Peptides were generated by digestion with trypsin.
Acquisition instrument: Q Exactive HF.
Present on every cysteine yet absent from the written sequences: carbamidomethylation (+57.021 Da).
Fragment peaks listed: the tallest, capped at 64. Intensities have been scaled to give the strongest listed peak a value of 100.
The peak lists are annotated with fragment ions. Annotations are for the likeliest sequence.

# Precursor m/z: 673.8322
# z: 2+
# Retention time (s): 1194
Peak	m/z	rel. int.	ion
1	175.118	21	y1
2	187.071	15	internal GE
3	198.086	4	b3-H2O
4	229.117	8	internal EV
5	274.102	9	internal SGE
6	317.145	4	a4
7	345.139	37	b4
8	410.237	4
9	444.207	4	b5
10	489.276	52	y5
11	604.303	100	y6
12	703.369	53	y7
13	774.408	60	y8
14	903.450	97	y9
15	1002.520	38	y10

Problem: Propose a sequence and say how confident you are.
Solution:
- ASGEVEAVDGVTGR: 99%

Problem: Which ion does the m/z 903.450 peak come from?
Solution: The annotation at m/z 903.450 is y9, which stands for the last 9 residues (EAVDGVTGR), charge 1+.

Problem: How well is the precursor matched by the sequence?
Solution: Error in ppm: +1.8 (calculated m/z 673.8310).